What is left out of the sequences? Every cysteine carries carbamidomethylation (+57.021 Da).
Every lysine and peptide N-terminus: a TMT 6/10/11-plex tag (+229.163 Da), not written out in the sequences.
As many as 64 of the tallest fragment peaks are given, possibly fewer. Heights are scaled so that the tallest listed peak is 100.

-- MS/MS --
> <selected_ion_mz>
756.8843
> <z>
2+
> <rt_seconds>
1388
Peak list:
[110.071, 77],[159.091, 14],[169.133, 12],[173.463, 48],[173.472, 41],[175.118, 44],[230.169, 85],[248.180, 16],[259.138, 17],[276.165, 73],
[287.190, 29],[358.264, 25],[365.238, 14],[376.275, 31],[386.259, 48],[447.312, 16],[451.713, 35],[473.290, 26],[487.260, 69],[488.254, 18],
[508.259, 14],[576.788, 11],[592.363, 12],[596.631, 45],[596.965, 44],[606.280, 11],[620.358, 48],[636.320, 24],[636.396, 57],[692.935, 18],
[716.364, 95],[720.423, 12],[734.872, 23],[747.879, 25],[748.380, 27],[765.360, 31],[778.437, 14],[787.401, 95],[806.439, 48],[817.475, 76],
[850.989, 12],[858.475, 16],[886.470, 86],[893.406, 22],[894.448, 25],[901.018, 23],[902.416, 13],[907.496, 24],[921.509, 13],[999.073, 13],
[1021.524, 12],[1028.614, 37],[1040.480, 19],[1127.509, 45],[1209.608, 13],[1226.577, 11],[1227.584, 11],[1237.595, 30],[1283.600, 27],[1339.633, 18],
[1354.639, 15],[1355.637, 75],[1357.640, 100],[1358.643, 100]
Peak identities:
175.118 → y1 +R
276.165 → y2 +T
606.280 → y5 +NSE
893.406 → y7 +WT
1040.480 → y8 +F
1127.509 → y9 +S
1226.577 → y10 +V
287.190 → b1 +G
386.259 → b2 +V
473.290 → b3 +S
620.358 → b4 +F
806.439 → b5 +W
1021.524 → b7 +TN
1237.595 → b9 +SE
259.138 → y2-NH3
358.264 → a2
592.363 → a4
778.437 → a5
1209.608 → a9
747.879 → precursor-H2O(2+)
159.091 → Imm-W
230.169 → cleaved tag
748.380 → precursor-H2O(2+) iso1
1227.584 → y10 iso1
Peptide call: GVSFWTNSETR [near certain, 99%]
Modified residues: only the fixed ones; Formula: C64[13C]4H102N17[15N]O21; Bond coverage: 9 of 10; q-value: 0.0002; Source protein: Dolichyl-phosphate-mannose--protein mannosyltransferase (CTHT_0059600, G0SET1); Location: 585-595; Species: Chaetomium thermophilum; Neutral mass: 1511.754 Da; Order not fixed by the main ion series: S8-E9

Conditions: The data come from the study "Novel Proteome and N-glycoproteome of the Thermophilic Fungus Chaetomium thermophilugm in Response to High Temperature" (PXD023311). The material is from Thermochaetoides thermophila. Experimental condition: strain: CGMCC 3.17990; material: mycelium; medium: CCM medium; time: 3 days growth; temperature: 30, 50 and 55 °C mixed in one TMT set; fraction: 14. Protein digestion was performed with trypsin. Spectra were acquired by HCD fragmentation; the instrument was Q Exactive Plus.